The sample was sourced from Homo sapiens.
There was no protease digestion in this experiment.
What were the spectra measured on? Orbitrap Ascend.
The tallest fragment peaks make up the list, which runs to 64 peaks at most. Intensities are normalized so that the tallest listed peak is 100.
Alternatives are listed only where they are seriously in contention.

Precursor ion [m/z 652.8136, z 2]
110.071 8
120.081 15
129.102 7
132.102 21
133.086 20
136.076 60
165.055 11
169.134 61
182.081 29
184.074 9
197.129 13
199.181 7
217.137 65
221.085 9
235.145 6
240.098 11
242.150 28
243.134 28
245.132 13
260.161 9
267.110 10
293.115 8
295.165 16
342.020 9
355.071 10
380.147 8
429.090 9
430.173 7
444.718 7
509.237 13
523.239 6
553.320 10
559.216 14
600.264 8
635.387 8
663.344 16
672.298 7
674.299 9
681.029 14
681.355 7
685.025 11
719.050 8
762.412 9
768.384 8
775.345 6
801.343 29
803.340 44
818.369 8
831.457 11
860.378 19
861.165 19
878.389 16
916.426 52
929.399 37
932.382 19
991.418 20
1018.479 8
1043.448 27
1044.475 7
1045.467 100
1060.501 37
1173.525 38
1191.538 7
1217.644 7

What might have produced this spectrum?
1. LMYEHELEQL (prob. 0.99)

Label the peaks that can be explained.
y1: 132.102
y2: 260.161
y6: 768.384
y8: 1060.501
y9: 1191.538
b2: 245.132
b5: 674.299
b6: 803.340
b7: 916.426
b8: 1045.467
b8 2+: 523.239
b9: 1173.525
y2-H2O: 242.150
y2-NH3: 243.134
a2: 217.137
a6: 775.345
EH internal: 267.110
YE internal: 293.115
YEH internal: 430.173
EHEL internal: 509.237
YEHE internal: 559.216
imm. H: 110.071
imm. Y: 136.076

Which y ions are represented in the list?
y1, y2, y6, y8 and y9.

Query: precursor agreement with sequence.
The calculated m/z is 652.8132, so the error is +0.6 ppm.

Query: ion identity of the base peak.
m/z 1045.467 is due to b8, that is, the first 8 residues (LMYEHELE), charge 1+.

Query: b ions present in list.
b2, b5, b6, b7, b8 and b9.